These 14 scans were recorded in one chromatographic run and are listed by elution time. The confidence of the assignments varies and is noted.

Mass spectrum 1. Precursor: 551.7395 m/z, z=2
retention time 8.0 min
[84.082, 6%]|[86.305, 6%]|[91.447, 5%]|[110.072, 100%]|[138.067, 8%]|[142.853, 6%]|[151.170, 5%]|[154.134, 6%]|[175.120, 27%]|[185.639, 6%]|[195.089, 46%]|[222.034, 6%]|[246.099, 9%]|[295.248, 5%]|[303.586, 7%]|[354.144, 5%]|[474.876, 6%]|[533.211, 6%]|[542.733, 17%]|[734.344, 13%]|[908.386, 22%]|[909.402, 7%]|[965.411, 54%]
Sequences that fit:
1) HGC[Propionamide]NSGSVDR	90%
Modified residues: propionamide on C3
Molecular formula: C41H67N17O17S
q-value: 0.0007
Assigned peaks: 110.072 is immonium H, 175.120 is y1, 195.089 is b2, 542.733 is precursor-H2O^2, 734.344 is y7, 908.386 is y8, 965.411 is y9

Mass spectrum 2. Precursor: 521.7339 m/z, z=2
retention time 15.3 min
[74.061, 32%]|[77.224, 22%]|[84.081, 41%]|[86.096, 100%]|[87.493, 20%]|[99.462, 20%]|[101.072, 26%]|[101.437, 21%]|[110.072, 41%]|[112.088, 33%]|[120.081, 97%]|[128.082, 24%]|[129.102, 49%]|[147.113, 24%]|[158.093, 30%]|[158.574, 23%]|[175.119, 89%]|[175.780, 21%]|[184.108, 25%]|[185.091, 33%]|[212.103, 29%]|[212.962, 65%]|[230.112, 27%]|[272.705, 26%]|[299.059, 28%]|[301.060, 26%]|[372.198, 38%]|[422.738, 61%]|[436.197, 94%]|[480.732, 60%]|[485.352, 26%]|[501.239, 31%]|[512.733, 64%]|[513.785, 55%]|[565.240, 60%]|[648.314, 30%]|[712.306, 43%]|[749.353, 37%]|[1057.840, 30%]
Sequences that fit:
1) QTTFEGGM[Oxidation]R	99%
Modified residues: oxidation on M8
Molecular formula: C42H67N13O16S
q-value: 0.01
Assigned peaks: 74.061 is immonium T, 101.072 is a1, 112.088 is immonium R-NH3, 120.081 is immonium F, 158.093 is y1-NH3, 175.119 is y1, 212.103 is b2-H2O, 230.112 is b2, 372.198 is y4-CH4SO, 436.197 is y4, 501.239 is y5-CH4SO, 512.733 is precursor-H2O^2, 565.240 is y5, 648.314 is y6-CH4SO, 712.306 is y6, 749.353 is y7-CH4SO

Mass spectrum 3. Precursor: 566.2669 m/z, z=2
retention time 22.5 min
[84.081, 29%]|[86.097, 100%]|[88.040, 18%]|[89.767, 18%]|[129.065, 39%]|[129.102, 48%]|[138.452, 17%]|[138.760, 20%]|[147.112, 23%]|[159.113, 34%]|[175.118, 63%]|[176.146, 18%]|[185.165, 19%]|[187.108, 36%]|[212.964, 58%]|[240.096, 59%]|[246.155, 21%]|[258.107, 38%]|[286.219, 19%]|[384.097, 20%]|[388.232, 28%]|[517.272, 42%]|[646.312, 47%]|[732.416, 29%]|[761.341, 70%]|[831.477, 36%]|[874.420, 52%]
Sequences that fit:
1) EQLDEEAAAR	99%
Modified residues: none
Molecular formula: C45H74N14O20
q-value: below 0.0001
Assigned peaks: 86.097 is immonium L/I, 88.040 is immonium D, 175.118 is y1, 240.096 is b2-H2O, 246.155 is y2, 258.107 is b2, 388.232 is y4, 517.272 is y5, 646.312 is y6, 761.341 is y7, 874.420 is y8

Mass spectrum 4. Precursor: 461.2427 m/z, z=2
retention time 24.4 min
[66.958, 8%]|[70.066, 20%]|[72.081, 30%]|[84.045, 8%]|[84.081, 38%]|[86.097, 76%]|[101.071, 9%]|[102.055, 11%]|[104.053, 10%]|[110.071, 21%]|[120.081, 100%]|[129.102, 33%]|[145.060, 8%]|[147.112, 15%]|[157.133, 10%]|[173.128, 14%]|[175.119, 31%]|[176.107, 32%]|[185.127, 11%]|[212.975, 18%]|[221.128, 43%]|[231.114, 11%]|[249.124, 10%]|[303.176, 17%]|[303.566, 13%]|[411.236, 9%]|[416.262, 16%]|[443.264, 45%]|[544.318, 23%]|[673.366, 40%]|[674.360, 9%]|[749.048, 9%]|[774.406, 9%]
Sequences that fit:
1) FTEQLQR	99%
Modified residues: none
Molecular formula: C40H64N12O13
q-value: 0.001
Assigned peaks: 84.045 is immonium E-H2O, 86.097 is immonium L/I, 101.071 is immonium Q, 102.055 is immonium E, 120.081 is immonium F, 175.119 is y1, 221.128 is a2, 231.114 is b2-H2O, 249.124 is b2, 303.176 is y2, 416.262 is y3, 544.318 is y4, 673.366 is y5, 774.406 is y6

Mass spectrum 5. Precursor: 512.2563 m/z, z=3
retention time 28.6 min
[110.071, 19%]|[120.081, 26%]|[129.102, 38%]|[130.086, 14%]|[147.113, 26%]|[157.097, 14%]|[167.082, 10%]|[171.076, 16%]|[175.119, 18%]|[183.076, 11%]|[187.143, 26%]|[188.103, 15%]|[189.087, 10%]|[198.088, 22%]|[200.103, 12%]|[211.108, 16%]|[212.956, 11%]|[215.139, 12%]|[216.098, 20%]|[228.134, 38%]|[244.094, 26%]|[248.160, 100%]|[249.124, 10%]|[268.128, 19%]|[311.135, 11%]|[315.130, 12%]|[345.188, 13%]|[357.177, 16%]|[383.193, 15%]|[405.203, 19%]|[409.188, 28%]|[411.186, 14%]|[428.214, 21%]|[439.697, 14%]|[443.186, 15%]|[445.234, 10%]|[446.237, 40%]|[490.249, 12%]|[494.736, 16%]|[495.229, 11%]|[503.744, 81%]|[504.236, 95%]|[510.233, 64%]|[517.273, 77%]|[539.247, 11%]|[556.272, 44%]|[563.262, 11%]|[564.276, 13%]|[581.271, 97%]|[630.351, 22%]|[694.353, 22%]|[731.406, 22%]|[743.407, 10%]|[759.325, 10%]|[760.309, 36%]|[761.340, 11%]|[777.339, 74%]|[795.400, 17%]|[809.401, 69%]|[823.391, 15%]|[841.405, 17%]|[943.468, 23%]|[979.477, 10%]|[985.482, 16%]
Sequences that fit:
1) LNEAQPSTIATSM[Oxidation]R	99%
Modified residues: oxidation on M13
Molecular formula: C62H107N19O24S
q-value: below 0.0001
Assigned peaks: 175.119 is y1, 211.108 is b2-NH3, 228.134 is b2, 315.130 is internal NEA, 345.188 is y3-CH4SO, 357.177 is b3, 409.188 is y3, 411.186 is b4-NH3, 428.214 is b4, 443.186 is internal NEAQ, 446.237 is y4-CH4SO, 490.249 is y9^2, 510.233 is y4, 517.273 is y5-CH4SO, 539.247 is b5-NH3, 556.272 is b5, 563.262 is y5-H2O, 581.271 is y5, 694.353 is y6, 731.406 is y7-CH4SO, 795.400 is y7, 823.391 is b8-H2O, 841.405 is b8

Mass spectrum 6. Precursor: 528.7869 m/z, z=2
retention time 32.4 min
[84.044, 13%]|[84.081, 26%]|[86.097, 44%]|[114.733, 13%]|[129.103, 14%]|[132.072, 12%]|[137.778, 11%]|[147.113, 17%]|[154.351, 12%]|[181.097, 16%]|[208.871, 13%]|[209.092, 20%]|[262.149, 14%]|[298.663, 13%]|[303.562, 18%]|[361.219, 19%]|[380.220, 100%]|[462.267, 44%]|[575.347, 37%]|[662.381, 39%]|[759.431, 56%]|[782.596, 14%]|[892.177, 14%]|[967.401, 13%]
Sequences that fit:
1) EPAPSLTVSR	99%
Modified residues: none
Molecular formula: C45H77N13O16
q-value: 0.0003
Assigned peaks: 84.044 is immonium E-H2O, 86.097 is immonium L/I, 209.092 is b2-H2O, 262.149 is y2, 361.219 is y3, 380.220 is y7^2, 462.267 is y4, 575.347 is y5, 662.381 is y6, 759.431 is y7

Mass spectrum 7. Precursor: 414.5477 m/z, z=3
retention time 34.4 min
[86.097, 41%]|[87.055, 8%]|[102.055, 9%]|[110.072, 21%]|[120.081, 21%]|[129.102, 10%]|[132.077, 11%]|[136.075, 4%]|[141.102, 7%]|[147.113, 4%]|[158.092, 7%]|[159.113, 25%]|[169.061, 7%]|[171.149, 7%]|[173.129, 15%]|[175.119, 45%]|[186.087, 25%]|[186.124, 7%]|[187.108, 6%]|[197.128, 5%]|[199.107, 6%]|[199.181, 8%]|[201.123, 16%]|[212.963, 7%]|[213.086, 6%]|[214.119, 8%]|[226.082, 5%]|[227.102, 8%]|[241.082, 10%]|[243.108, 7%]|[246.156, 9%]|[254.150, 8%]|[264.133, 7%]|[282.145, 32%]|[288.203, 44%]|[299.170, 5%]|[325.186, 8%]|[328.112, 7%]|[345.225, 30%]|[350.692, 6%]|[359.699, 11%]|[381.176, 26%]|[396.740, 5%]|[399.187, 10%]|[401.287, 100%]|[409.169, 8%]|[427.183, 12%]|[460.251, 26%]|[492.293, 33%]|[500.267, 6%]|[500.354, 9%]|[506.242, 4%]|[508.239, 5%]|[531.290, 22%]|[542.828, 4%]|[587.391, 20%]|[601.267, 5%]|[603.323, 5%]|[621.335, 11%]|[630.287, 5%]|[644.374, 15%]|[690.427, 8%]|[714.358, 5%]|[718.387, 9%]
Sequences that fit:
1) NQPPSPEFVAR	99%
Modified residues: none
Molecular formula: C55H84N16O17
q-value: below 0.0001
Assigned peaks: 87.055 is a1, 102.055 is immonium E, 120.081 is immonium F, 158.092 is y1-NH3, 175.119 is y1, 226.082 is b2-NH3, 243.108 is b2, 246.156 is y2, 264.133 is internal PPS-H2O, 282.145 is internal PPS, 345.225 is y3, 350.692 is y6-H2O^2, 359.699 is y6^2, 492.293 is y4, 500.267 is y9^2, 508.239 is internal PPSPE, 603.323 is y5-H2O, 621.335 is y5, 718.387 is y6

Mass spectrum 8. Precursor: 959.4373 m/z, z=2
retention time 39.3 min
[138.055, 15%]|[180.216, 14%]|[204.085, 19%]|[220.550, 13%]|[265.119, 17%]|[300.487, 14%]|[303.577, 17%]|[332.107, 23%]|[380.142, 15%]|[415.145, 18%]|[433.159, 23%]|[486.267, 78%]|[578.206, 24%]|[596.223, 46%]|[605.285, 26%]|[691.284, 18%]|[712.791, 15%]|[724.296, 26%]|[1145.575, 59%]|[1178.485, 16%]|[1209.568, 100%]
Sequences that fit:
1) TDDTYIPLNHM[Oxidation]DPNQK	90%
Modified residues: oxidation on M11
Molecular formula: C81H124N22O30S
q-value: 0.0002
Assigned peaks: 265.119 is internal TY, 332.107 is b3, 380.142 is internal DTY, 415.145 is b4-H2O, 433.159 is b4, 486.267 is y4, 578.206 is b5-H2O, 596.223 is b5, 605.285 is y10^2, 691.284 is b6-H2O, 1145.575 is y10-CH4SO, 1209.568 is y10

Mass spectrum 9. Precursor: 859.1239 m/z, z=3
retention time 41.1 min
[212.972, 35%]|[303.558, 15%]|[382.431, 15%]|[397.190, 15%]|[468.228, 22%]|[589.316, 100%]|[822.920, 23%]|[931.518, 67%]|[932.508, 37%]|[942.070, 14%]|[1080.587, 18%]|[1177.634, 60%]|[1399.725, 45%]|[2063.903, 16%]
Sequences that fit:
1) AAPRPAPAAQPPAMAPPSAVGSPAAAPR	60%
Assigned peaks: 397.190 is internal PPAM, 468.228 is internal PPAMA, 589.316 is y13^2, 822.920 is y18^2, 931.518 is b10, 1080.587 is y12, 1177.634 is y13

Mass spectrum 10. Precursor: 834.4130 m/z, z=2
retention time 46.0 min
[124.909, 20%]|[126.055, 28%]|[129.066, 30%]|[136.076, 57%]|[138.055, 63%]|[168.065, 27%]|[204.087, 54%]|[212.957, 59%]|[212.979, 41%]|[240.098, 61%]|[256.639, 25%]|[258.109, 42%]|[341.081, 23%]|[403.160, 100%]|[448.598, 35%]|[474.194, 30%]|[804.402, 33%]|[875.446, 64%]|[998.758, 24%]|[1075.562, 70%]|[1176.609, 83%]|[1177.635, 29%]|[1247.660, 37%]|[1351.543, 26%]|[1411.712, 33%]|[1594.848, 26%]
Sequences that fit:
1) EQYATSLAQSEAELK	90%
Modified residues: none
Molecular formula: C71H114N18O28
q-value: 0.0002
Assigned peaks: 136.076 is immonium Y, 240.098 is b2-H2O, 258.109 is b2, 403.160 is b3-H2O, 474.194 is b4-H2O, 804.402 is y7, 875.446 is y8, 1075.562 is y10, 1176.609 is y11

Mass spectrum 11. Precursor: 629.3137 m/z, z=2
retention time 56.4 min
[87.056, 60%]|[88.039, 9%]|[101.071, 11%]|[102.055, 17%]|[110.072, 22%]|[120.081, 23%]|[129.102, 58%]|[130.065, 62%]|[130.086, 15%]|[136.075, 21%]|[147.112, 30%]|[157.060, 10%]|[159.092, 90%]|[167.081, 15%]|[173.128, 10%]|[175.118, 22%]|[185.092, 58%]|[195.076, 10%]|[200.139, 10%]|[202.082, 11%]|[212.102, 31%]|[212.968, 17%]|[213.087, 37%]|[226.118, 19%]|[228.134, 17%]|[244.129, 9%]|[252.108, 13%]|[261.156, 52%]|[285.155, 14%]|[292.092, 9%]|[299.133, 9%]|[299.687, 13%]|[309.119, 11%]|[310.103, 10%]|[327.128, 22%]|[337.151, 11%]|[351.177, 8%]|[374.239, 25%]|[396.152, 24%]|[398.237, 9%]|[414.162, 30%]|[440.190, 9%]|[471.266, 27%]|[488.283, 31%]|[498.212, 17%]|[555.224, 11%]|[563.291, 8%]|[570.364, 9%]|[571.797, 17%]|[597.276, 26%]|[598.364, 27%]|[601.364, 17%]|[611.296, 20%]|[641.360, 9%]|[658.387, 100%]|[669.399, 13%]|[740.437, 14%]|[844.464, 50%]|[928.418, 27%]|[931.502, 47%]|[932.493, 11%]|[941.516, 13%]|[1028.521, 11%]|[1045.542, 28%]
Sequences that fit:
1) DPNSWGLNLNK	99%
Modified residues: none
Molecular formula: C55H84N16O18
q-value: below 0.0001
Assigned peaks: 87.056 is immonium N, 88.039 is a1, 129.102 is y1-H2O, 130.086 is y1-NH3, 147.112 is y1, 159.092 is immonium W, 185.092 is a2, 195.076 is b2-H2O, 200.139 is internal LN-CO, 202.082 is internal NS, 212.102 is internal PN, 213.087 is b2, 228.134 is internal LN, 244.129 is y2-NH3, 261.156 is y2, 285.155 is internal GLN, 299.133 is a3, 309.119 is b3-H2O, 310.103 is b3-NH3, 327.128 is b3, 374.239 is y3, 396.152 is b4-H2O, 398.237 is internal GLNL, 414.162 is b4, 488.283 is y4, 563.291 is y10-NH3^2, 571.797 is y10^2, 601.364 is y5, 641.360 is y6-NH3, 658.387 is y6, 844.464 is y7, 931.502 is y8, 1028.521 is y9-NH3, 1045.542 is y9

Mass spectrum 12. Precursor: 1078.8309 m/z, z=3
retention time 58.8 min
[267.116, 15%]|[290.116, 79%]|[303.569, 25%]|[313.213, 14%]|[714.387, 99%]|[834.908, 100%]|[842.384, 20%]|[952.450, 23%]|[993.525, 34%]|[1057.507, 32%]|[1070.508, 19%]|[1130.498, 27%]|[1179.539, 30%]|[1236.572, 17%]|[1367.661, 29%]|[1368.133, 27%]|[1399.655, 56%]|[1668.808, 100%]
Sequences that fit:
1) AAM[Oxidation]FPETLDEGM[Oxidation]QIPSTQFDAAHPTNVQR	90%
Modified residues: oxidation on M3 and oxidation on M12
Molecular formula: C138H212N38O48S2
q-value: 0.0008
Assigned peaks: 290.116 is b3, 714.387 is y6, 834.908 is y15^2, 993.525 is y9, 1057.507 is y19^2, 1179.539 is y21^2, 1367.661 is y25-CH4SO^2, 1399.655 is y25^2, 1668.808 is y15

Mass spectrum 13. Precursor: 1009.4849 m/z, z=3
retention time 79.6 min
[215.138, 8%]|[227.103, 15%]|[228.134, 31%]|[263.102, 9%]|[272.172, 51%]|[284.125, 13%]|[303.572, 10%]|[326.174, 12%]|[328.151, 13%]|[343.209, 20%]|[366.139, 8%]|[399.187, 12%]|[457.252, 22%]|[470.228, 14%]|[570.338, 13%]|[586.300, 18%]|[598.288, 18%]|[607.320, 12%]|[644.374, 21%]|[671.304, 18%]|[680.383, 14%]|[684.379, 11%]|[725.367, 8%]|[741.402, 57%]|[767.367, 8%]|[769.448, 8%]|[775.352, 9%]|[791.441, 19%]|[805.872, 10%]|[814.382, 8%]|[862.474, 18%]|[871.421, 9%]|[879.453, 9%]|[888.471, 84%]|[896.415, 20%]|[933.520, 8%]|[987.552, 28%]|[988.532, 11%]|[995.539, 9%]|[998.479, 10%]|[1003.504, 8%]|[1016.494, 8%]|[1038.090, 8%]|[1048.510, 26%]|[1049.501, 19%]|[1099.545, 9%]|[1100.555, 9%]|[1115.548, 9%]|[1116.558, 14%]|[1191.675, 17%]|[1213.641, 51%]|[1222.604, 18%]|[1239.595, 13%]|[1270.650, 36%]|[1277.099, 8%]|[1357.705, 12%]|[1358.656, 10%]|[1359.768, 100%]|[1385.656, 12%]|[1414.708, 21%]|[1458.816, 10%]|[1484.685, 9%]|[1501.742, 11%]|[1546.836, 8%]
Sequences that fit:
1) LDGQQEPQPFVTSDVYSSDAAFGGILER	90%
Modified residues: none
Molecular formula: C133H200N34O47
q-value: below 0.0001
Assigned peaks: 644.374 is y6, 671.304 is b6, 791.441 is y7, 862.474 is y8, 896.415 is b8, 933.520 is y9, 1222.604 is y12, 1239.595 is b11, 1385.656 is y13
Likely co-fragmented peptide: VQINMSQGSAVFDFSGSGPEVFGNLNAPR [z=3] - 228.134 is b2, 272.172 is y2, 343.209 is y3, 457.252 is y4, 570.338 is y5, 586.300 is b5, 684.379 is y6, 741.402 is y7, 888.471 is y8, 1115.548 is b11, 1270.650 is y12, 1414.708 is y14, 1501.742 is y15

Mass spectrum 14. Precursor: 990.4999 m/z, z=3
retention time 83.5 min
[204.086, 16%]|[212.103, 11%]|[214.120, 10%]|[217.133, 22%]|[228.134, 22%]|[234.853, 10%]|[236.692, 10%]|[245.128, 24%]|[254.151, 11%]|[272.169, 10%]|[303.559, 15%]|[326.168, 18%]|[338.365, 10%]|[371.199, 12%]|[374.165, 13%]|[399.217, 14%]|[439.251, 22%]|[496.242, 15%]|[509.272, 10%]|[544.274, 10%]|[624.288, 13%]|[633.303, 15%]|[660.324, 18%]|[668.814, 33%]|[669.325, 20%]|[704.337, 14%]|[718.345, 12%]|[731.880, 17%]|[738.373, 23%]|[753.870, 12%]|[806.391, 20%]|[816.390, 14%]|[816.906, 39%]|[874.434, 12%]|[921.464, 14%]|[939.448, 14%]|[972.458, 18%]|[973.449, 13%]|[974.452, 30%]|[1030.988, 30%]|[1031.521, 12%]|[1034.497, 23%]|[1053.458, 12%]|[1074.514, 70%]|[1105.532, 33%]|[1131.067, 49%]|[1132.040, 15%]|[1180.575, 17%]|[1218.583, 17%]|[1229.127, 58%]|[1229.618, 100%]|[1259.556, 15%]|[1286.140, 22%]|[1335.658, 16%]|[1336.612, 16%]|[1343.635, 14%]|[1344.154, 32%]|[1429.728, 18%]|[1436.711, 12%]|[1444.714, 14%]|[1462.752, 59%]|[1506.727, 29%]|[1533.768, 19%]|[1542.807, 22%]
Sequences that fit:
1) LGIDNPVLSLAEDYNPSDIWSLERPR	90%
Modified residues: none
Molecular formula: C132H205N35O43
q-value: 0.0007
Assigned peaks: 272.169 is y2, 399.217 is b4, 496.242 is b5-NH3, 816.906 is y13^2, 874.434 is y14^2, 974.452 is y16^2, 1030.988 is y17^2, 1074.514 is y18^2, 1131.067 is y19^2, 1180.575 is y20^2, 1229.127 is y21^2, 1229.618 is y21^2 isotope, 1286.140 is y22^2, 1343.635 is y23^2

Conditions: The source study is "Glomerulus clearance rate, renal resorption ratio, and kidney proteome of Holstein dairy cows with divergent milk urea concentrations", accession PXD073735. Species sampled: Bos taurus. Proteolysis: trypsin. MS used: Q Exactive HF.